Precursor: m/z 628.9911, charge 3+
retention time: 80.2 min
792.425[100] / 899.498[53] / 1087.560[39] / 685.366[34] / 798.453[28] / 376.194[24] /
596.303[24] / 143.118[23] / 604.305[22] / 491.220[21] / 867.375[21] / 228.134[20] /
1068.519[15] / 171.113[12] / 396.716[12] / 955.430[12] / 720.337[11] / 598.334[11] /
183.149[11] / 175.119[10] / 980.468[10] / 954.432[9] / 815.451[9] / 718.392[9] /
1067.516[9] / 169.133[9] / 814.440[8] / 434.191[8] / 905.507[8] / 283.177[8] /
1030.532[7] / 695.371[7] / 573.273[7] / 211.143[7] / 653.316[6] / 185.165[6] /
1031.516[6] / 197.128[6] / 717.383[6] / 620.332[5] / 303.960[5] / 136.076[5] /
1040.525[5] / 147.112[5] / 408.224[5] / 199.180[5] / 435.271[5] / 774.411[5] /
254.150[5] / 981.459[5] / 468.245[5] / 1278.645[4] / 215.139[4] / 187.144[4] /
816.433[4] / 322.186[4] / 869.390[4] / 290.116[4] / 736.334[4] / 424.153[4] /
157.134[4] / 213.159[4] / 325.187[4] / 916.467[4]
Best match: LAMQEFM[Oxidation]ILPVGASSFK (confidence 0.95)
Molecular formula: C86H137N19O24S2
Mass error: -0.6 ppm
Intensity explained: 32%
Backbone bonds with an ion: 9 of 16
Protein: Beta-enolase (Eno3, P21550)
Neutral mass: 1883.951 Da
Stretches of unproven order: L1-E5, G12-A13, S14-F16
Annotation: 147.112 = y1 | 157.134 = a2 | 228.134 = internal VGA | 254.150 = internal PVG | 325.187 = internal PVGA | 396.716 = y8^2 | 424.153 = internal EFM[Oxidation] | 468.245 = y4 | 573.273 = b5 | 596.303 = y6 | 695.371 = y7 | 720.337 = b6 | 774.411 = y8-H2O | 792.425 = y8 | 867.375 = b7 | 905.507 = y9
Likely co-fragmented peptide: DSVTLHWDLPLIDGGSR (3+), giving 175.119 = y1 | 376.194 = y4 | 491.220 = y5 | 604.305 = y6 | 814.440 = y8 | 954.432 = b8 | 1067.516 = b9

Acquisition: Source species: Mus musculus. The enzyme used for digestion was trypsin. Instrument used: Q Exactive HF. Fragmentation used: HCD.